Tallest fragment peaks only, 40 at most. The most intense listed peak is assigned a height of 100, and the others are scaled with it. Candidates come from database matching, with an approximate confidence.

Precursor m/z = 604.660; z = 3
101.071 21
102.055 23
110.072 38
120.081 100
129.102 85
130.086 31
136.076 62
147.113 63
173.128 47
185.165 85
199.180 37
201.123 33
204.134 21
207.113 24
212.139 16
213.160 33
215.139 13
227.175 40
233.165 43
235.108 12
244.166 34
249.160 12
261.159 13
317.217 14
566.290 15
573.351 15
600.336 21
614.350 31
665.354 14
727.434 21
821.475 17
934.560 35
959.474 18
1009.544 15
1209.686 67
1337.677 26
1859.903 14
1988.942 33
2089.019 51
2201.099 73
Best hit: LFTIHQIDASTNNLPK [90%]
Modified residues: none
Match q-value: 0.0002
Taxon: Danio rerio
Stretches of unproven order: L1-F2, T3-I4, H5-I7, D8-L14
Fragment ions: imm. F (120.081), y1-H2O (129.102), y1 (147.113), a2 (233.165), imm. H (110.072), y2 (244.166), y1-NH3 (130.086), y12 (1337.677), imm. Q (101.071), y9 (959.474), b2 (261.159)

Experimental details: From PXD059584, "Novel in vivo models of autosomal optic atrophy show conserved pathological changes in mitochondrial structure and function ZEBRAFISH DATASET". The material is from Danio rerio. Sample conditions: material: larval heads. For digestion, trypsin was used. Spectra were acquired on Q Exactive. Fragments with a clear isotope pattern were recalculated as singly charged ions.